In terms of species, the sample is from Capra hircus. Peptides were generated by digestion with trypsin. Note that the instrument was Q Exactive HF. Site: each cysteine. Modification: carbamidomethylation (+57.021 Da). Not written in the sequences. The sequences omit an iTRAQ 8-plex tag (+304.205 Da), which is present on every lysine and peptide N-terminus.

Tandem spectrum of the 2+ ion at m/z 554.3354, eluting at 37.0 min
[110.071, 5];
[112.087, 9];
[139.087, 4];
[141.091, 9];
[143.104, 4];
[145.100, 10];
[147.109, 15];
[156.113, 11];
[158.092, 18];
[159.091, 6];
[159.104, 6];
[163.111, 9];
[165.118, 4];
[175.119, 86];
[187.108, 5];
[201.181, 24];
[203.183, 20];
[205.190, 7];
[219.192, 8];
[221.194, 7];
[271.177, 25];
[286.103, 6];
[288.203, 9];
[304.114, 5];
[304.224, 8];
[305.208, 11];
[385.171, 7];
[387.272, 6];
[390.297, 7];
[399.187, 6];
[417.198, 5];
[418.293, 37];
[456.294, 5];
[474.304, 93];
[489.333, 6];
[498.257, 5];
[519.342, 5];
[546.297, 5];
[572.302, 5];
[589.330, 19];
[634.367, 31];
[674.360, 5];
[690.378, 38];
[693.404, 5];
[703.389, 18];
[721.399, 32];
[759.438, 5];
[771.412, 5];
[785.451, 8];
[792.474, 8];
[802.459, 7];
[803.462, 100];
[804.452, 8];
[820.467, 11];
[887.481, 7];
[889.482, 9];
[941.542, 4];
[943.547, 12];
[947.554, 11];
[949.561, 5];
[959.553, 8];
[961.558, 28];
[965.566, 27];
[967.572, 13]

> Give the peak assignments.
175.119 = y1, 288.203 = y2, 387.272 = y3, 474.304 = y4, 589.330 = y5, 690.378 = y6, 418.293 = b1, 519.342 = b2, 634.367 = b3, 721.399 = b4, 820.467 = b5, 158.092 = y1-NH3, 271.177 = y2-NH3, 456.294 = y4-H2O, 572.302 = y5-NH3, 703.389 = b4-H2O, 802.459 = b5-H2O, 390.297 = a1, 693.404 = a4, 792.474 = a5, 187.108 = internal-SV, 286.103 = internal-TDS-H2O, 304.114 = internal-TDS, 112.087 = immonium R-NH3

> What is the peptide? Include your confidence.
  LTDSVLR (confidence 99%)